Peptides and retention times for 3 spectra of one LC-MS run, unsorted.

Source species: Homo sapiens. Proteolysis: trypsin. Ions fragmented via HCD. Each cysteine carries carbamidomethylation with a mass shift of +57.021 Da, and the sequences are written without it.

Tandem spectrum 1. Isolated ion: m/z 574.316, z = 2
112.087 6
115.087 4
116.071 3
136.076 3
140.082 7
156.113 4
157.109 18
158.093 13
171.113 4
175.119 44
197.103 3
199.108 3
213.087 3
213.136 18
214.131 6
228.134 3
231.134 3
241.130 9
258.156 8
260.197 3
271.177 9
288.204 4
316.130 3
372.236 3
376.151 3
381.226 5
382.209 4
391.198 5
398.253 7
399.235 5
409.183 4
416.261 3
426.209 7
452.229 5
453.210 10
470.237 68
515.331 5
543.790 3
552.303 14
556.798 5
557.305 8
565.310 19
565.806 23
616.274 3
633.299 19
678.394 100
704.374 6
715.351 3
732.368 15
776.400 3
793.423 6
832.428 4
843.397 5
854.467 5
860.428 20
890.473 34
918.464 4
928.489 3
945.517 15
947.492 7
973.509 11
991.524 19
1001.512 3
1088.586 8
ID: RTPDYVQIR (near certain)
Peak labels:
112.087 6 imm(R-NH3)
115.087 4 ?
116.071 3 ?
136.076 3 imm(Y)
140.082 7 ?
156.113 4 ?
157.109 18 y1-H2O
158.093 13 y1-NH3
171.113 4 int TP-CO
175.119 44 y1
197.103 3 ?
199.108 3 int TP
213.087 3 int PD
213.136 18 ?
214.131 6 ?
228.134 3 int VQ
231.134 3 ?
241.130 9 b2-NH3
258.156 8 b2
260.197 3 ?
271.177 9 y2-NH3
288.204 4 y2
316.130 3 ?
372.236 3 ?
376.151 3 int PDY
381.226 5 ?
382.209 4 ?
391.198 5 int YVQ
398.253 7 y3-H2O
399.235 5 y3-NH3
409.183 4 ?
416.261 3 y3
426.209 7 ?
452.229 5 b4-H2O
453.210 10 b4-NH3
470.237 68 b4
515.331 5 y4
543.790 3 ?
552.303 14 ?
556.798 5 ?
557.305 8 ?
565.310 19 prec-H2O^2
565.806 23 prec-NH3^2
616.274 3 b5-NH3
633.299 19 b5
678.394 100 y5
704.374 6 a6
715.351 3 ?
732.368 15 b6
776.400 3 y6-NH3
793.423 6 y6
832.428 4 a7
843.397 5 b7-NH3
854.467 5 ?
860.428 20 b7
890.473 34 y7
918.464 4 ?
928.489 3 ?
945.517 15 a8
947.492 7 ?
973.509 11 b8
991.524 19 y8
1001.512 3 ?
1088.586 8 ?
Recorded at 41.3 min

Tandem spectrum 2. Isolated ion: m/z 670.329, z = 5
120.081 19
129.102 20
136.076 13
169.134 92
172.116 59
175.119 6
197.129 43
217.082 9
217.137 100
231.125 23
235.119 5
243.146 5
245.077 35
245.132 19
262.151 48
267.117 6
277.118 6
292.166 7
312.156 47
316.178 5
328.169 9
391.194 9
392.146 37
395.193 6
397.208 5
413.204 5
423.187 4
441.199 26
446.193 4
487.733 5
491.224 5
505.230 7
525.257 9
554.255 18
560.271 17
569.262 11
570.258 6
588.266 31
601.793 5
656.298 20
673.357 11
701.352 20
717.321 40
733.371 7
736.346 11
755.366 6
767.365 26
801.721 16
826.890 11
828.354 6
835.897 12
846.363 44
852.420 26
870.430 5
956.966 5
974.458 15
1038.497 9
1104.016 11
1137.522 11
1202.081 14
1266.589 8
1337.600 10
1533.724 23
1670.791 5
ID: MLPVDEFLPVMYNKHPVAEYKEYYESR (near certain)
Peak labels:
120.081 19 imm(F)
129.102 20 ?
136.076 13 imm(Y)
169.134 92 int PV-CO
172.116 59 ?
175.119 6 y1
197.129 43 int PV
217.082 9 int ES
217.137 100 a2
231.125 23 ?
235.119 5 int HP
243.146 5 int NK
245.077 35 int DE
245.132 19 b2
262.151 48 y2
267.117 6 ?
277.118 6 int EF
292.166 7 int YK
312.156 47 int PVD
316.178 5 ?
328.169 9 int PVM
391.194 9 y3
392.146 37 int DEF
395.193 6 ?
397.208 5 int PVAE
413.204 5 ?
423.187 4 ?
441.199 26 int PVDE
446.193 4 ?
487.733 5 y7^2
491.224 5 ?
505.230 7 int DEFL
525.257 9 ?
554.255 18 y4
560.271 17 int PVAEY
569.262 11 y8^2
570.258 6 ?
588.266 31 int PVDEF
601.793 5 ?
656.298 20 ?
673.357 11 ?
701.352 20 int PVDEFL
717.321 40 y5
733.371 7 int PVMYNK
736.346 11 y17^3
755.366 6 ?
767.365 26 y12^2
801.721 16 y19^3
826.890 11 y13-H2O^2
828.354 6 y6-H2O
835.897 12 y13^2
846.363 44 y6
852.420 26 ?
870.430 5 ?
956.966 5 y15^2
974.458 15 y7
1038.497 9 y16^2
1104.016 11 y17^2
1137.522 11 y8
1202.081 14 y19^2
1266.589 8 ?
1337.600 10 y10
1533.724 23 y12
1670.791 5 y13
Recorded at 67.1 min

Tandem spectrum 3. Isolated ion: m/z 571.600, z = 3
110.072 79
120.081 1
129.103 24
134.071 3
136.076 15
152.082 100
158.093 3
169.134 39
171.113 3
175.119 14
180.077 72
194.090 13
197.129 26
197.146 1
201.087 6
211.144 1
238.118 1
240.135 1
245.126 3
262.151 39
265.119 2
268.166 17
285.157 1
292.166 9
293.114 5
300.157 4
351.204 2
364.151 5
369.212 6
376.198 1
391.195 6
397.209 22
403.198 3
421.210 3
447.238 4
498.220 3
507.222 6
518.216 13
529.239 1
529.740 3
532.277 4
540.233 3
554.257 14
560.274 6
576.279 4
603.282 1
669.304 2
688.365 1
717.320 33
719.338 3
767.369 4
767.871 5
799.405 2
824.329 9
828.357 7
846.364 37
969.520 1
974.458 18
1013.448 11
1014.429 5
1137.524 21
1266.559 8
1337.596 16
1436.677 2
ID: (+42.01)-HPVAEYKEYYESR (near certain)
Peak labels:
110.072 79 imm(H)
120.081 1 ?
129.103 24 ?
134.071 3 ?
136.076 15 imm(Y)
152.082 100 a1
158.093 3 y1-NH3
169.134 39 int PV-CO
171.113 3 int VA
175.119 14 y1
180.077 72 b1
194.090 13 ?
197.129 26 int PV
197.146 1 ?
201.087 6 int AE
211.144 1 ?
238.118 1 ?
240.135 1 ?
245.126 3 y2-NH3
262.151 39 y2
265.119 2 int EY-CO
268.166 17 int PVA
285.157 1 ?
292.166 9 int YK
293.114 5 int EY
300.157 4 int VAE
351.204 2 ?
364.151 5 int AEY
369.212 6 ?
376.198 1 b3
391.195 6 y3
397.209 22 int PVAE
403.198 3 int EYK-H2O
421.210 3 int EYK
447.238 4 b4
498.220 3 ?
507.222 6 ?
518.216 13 ?
529.239 1 ?
529.740 3 ?
532.277 4 ?
540.233 3 ?
554.257 14 y4
560.274 6 int PVAEY
576.279 4 b5
603.282 1 ?
669.304 2 y10^2
688.365 1 int PVAEYK
717.320 33 y5
719.338 3 ?
767.369 4 y12^2
767.871 5 y12^2 13C
799.405 2 ?
824.329 9 ?
828.357 7 y6-H2O
846.364 37 y6
969.520 1 ?
974.458 18 y7
1013.448 11 ?
1014.429 5 ?
1137.524 21 y8
1266.559 8 y9
1337.596 16 y10
1436.677 2 y11
Recorded at 44.7 min